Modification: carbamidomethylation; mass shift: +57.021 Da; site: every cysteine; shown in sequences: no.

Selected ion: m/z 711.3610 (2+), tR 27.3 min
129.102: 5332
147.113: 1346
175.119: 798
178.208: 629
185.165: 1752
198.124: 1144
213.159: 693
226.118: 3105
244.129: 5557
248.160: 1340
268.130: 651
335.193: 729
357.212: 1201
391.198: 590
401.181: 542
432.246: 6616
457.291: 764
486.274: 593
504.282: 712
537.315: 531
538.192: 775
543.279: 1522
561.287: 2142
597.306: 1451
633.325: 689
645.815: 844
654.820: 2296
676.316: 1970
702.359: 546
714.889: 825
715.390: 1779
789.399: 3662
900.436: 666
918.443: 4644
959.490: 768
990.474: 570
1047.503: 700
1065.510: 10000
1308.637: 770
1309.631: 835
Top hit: IN[+0.9840]KFELDEPSTK (prob. 99%)
PTMs: deamidation on N2
Chemical formula: C63H100N14O23
Theoretical neutral mass: 1420.7086 Da
Precursor mass error: -0.8 ppm
Cleavages seen: 11 of 11
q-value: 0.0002
Protein match: YD repeat protein (Fjoh_0606, A5FMC0)
Protein's organism: Flavobacterium johnsoniae
Observed mass: 1420.707 Da
Interpreted peaks:
129.102: 5332 "y1-H2O"
147.113: 1346 "y1"
175.119: 798 "unassigned"
178.208: 629 "unassigned"
185.165: 1752 "unassigned"
198.124: 1144 "unassigned"
213.159: 693 "unassigned"
226.118: 3105 "unassigned"
244.129: 5557 "internal-N[+0.9840]K"
248.160: 1340 "y2"
268.130: 651 "unassigned"
335.193: 729 "y3"
357.212: 1201 "b3"
391.198: 590 "internal-N[+0.9840]KF"
401.181: 542 "unassigned"
432.246: 6616 "y4"
457.291: 764 "unassigned"
486.274: 593 "b4-H2O"
504.282: 712 "b4"
537.315: 531 "unassigned"
538.192: 775 "unassigned"
543.279: 1522 "y5-H2O"
561.287: 2142 "y5"
597.306: 1451 "y10++"
633.325: 689 "b5"
645.815: 844 "y11-H2O++"
654.820: 2296 "y11++"
676.316: 1970 "y6"
702.359: 546 "precursor-H2O++"
714.889: 825 "unassigned"
715.390: 1779 "unassigned"
789.399: 3662 "y7"
900.436: 666 "y8-H2O"
918.443: 4644 "y8"
959.490: 768 "unassigned"
990.474: 570 "b8"
1047.503: 700 "y9-H2O"
1065.510: 10000 "y9"
1308.637: 770 "y11"
1309.631: 835 "y11 isotope"

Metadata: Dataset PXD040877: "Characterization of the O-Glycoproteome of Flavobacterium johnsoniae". The sample was prepared from Flavobacterium johnsoniae UW101. Recorded for this sample: strain: UW101; extract: SDS-PAGE gel bands, trypsin digest. The peptides result from digestion with trypsin. The mass spectrometer used for acquisition was Orbitrap Fusion Lumos.